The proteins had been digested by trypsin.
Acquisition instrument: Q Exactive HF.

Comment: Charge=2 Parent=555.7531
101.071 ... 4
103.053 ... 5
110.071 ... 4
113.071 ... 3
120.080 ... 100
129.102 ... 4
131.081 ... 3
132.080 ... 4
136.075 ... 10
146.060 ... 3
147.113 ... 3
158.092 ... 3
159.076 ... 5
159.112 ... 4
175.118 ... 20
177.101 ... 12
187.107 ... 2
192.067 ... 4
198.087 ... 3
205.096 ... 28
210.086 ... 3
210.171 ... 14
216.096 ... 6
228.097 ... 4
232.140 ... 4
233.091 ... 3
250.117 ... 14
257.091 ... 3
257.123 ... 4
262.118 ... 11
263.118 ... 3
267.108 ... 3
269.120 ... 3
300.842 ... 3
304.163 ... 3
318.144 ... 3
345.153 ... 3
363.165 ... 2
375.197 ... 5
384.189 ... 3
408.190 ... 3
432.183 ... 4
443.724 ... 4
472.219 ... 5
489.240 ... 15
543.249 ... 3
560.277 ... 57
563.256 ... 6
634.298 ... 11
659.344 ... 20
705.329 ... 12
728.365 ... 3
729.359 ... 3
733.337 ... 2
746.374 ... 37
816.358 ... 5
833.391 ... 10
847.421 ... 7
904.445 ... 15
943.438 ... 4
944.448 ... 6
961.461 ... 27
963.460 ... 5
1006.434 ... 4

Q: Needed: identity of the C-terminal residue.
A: R = arginine.

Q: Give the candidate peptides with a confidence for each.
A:
- NYQAAAMEGR (99%)

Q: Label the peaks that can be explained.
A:
175.118	y1+
232.140	y2+
563.256	y5+
634.298	y6+
705.329	y7+
833.391	y8+
158.092	y1-NH3+
816.358	y8-NH3+
408.190	y8-H2O++
250.117	a2+
101.071	Q immonium
136.075	Y immonium

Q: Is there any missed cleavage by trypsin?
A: It has none.

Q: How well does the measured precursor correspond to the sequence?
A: Compared with the calculated m/z (555.7535), the error amounts to -0.7 ppm.

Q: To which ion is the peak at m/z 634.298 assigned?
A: That peak, m/z 634.298, is y6+: the last 6 residues (AAMEGR), charge 1+.